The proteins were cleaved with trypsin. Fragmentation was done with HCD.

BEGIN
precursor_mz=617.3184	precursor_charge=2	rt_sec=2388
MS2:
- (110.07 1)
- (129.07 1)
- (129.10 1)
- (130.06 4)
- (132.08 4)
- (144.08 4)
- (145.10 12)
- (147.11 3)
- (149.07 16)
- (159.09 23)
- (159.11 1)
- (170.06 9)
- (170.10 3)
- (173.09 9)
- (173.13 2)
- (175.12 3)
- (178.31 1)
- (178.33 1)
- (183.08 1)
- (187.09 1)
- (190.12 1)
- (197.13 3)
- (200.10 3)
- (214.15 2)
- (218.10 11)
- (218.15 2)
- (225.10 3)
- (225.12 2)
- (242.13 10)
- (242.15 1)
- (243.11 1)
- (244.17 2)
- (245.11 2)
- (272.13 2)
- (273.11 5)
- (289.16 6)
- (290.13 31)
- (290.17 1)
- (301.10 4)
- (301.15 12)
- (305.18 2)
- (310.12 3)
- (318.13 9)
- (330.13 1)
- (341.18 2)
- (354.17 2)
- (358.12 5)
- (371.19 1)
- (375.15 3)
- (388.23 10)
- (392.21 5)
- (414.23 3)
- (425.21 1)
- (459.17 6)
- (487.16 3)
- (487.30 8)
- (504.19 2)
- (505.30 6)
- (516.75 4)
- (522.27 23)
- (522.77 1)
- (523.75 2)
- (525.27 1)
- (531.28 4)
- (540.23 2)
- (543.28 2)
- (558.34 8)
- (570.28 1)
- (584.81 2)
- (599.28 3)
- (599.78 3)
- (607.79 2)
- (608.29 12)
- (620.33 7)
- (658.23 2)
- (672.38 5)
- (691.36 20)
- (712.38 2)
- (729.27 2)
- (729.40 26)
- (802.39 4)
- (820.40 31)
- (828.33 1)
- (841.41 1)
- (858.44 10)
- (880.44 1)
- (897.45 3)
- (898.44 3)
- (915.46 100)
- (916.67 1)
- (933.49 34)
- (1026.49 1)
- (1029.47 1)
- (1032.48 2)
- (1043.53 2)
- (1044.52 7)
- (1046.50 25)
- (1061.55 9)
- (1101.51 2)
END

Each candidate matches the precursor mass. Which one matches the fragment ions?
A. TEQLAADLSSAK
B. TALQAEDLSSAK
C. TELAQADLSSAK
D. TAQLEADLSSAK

The peptide is TAQLEADLSSAK (D).

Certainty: 0.99
Peak identities: 129.10 -> y1-H2O, 145.10 -> a2, 147.11 -> y1, 173.09 -> b2, 200.10 -> internal AQ, 214.15 -> internal QL-CO, 218.15 -> y2, 242.15 -> internal QL, 301.15 -> b3, 305.18 -> y3, 371.19 -> internal QLE, 392.21 -> y4, 414.23 -> b4, 505.30 -> y5, 522.27 -> y10-H2O²⁺, 522.77 -> y10-NH3²⁺, 525.27 -> b5-H2O, 531.28 -> y10²⁺, 543.28 -> b5, 620.33 -> y6, 691.36 -> y7, 802.39 -> y8-H2O, 820.40 -> y8, 933.49 -> y9, 1044.52 -> y10-NH3, 1061.55 -> y10